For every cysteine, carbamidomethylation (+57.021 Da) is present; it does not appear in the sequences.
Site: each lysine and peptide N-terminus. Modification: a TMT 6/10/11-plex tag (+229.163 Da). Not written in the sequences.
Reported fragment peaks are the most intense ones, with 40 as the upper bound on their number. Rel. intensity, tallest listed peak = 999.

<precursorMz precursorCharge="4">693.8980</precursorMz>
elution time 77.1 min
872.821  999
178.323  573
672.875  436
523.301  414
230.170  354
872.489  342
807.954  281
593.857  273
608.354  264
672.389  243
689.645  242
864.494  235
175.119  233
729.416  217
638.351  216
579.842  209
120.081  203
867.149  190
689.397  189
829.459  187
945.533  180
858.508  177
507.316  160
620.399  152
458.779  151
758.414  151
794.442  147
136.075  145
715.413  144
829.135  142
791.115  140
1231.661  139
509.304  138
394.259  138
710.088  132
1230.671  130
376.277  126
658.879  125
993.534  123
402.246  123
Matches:
  KAEEELGELEAKLNENLR, probability 99%
Chemical formula: C112[13C]12H209N28[15N]3O39; Precursor mass error: -0.3 ppm; Explained intensity: 53%; Bond coverage: 14 of 17; Measured neutral mass: 2771.563 Da; Order not fixed by the main ion series: K1-E3, N14-E15
What each peak is:
872.821  999 ?
178.323  573 ?
672.875  436 b8++
523.301  414 b5++
230.170  354 whole tag
872.489  342 ?
807.954  281 y12++
593.857  273 y8++
608.354  264 b7++
672.389  243 b12+++
689.645  242 parent-NH3++++
864.494  235 y13++
175.119  233 y1
729.416  217 b9++
638.351  216 ?
579.842  209 b6++
120.081  203 ?
867.149  190 ?
689.397  189 parent-H2O++++
829.459  187 b11++
945.533  180 ?
858.508  177 ?
507.316  160 ?
620.399  152 ?
458.779  151 b4++
758.414  151 y6
794.442  147 ?
136.075  145 ?
715.413  144 ?
829.135  142 b16+++
791.115  140 b15+++
1231.661  139 ?
509.304  138 ?
394.259  138 b3++
710.088  132 b13+++
1230.671  130 ?
376.277  126 ?
658.879  125 ?
993.534  123 y15++
402.246  123 y3

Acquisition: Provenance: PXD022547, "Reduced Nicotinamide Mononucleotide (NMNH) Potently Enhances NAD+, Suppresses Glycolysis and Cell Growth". Organism(s): Homo sapiens. Sample details: material: cultured cells. The enzyme used for digestion was trypsin. Which instrument and fragmentation? Orbitrap Fusion Lumos and HCD.